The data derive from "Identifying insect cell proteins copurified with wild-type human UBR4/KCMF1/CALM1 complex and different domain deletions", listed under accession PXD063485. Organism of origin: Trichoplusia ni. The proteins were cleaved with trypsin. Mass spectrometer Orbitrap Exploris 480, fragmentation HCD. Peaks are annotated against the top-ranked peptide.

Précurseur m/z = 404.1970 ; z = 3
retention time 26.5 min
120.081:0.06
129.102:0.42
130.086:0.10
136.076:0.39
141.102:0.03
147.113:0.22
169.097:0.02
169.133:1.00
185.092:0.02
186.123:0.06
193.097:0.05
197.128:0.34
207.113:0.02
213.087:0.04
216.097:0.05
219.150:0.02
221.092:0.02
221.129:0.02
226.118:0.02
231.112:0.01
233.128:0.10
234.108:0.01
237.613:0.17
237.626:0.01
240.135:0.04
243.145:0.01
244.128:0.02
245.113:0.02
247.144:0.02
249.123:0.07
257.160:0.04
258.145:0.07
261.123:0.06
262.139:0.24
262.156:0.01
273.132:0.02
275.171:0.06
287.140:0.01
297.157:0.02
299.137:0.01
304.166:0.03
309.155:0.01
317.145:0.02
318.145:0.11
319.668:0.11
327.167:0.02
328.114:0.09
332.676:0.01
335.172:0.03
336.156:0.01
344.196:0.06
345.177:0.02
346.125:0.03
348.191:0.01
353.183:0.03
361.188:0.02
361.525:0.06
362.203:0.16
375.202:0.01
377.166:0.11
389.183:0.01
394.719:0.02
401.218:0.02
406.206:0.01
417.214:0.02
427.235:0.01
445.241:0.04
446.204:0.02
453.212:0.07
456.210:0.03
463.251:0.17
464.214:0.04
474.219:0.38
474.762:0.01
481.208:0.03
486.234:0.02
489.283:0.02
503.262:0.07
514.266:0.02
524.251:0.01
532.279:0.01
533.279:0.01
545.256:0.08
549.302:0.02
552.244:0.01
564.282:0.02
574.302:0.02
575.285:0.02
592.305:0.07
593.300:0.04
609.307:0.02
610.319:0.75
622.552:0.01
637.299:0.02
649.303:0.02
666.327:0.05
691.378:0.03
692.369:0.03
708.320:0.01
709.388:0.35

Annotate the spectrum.
y1 +K (147.11), y2 +D (262.14), y3 +D (377.17), y4 +P (474.22), y4++ (237.61), y5 +A (545.26), y5++ (273.13), y6 +Y (708.32), b2 +GK (186.12), b5 +PYG (503.26), b6 +Y (666.33), y1-H2O (129.10), y1-NH3 (130.09), y2-H2O (244.13), y2-NH3 (245.11), y4-H2O (456.21), b2-NH3 (169.10), b5-NH3 (486.23), b6-NH3 (649.30), int(PYG) (318.15), int(PDD) (328.11), int(GYAP) (389.18), int(PYGY) (481.21), int(PYGYA) (552.24), immonium Y (136.08)

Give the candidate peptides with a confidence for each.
{"GKPYGYAPDDK": "high, 99%"}

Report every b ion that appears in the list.
b2, b5 and b6.